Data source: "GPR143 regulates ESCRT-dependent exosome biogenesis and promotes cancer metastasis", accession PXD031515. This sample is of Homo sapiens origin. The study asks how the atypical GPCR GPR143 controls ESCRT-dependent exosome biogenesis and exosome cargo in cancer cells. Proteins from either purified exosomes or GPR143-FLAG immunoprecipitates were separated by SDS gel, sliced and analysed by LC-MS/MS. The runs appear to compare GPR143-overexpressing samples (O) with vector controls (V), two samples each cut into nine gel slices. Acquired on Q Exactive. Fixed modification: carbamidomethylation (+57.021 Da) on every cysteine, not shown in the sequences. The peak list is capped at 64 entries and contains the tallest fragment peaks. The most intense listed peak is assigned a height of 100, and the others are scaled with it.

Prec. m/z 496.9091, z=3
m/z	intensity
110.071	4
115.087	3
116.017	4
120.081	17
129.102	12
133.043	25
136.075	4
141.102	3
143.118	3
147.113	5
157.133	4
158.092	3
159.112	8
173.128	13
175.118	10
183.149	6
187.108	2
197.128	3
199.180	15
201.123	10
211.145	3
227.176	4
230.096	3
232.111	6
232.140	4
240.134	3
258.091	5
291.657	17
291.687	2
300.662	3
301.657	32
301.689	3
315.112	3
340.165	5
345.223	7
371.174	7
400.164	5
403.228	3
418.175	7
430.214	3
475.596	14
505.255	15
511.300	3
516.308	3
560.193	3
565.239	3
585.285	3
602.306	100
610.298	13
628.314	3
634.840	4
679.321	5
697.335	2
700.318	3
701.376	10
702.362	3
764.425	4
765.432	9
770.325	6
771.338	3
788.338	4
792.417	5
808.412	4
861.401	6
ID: EKCPICVPCGLR
Estimated confidence: 0.99
Mods: only the fixed ones
Mass error: +0.5 ppm
Matched intensity: 56%
Bonds covered: 7 of 11
From protein: Exportin-5 (XPO5, Q9HAV4)
Location: 42-53
Species: Homo sapiens
Neutral mass: 1487.705 Da
Annotated peaks:
  133.043 imm C(cam)
  158.092 y1-NH3
  175.118 y1
  183.149 internal PI-CO
  197.128 internal VP
  211.145 internal PI
  230.096 internal CP-CO
  240.134 b2-H2O
  258.091 internal CP
  301.657 y5++
  315.112 internal PCG
  345.223 y3
  371.174 internal CPI
  400.164 b3-H2O
  418.175 b3
  505.255 y4
  585.285 y5-NH3
  602.306 y5
  610.298 b5-H2O
  628.314 b5
  701.376 y6
  770.325 b6-H2O
  771.338 b6-H2O isotope
  788.338 b6
  861.401 y7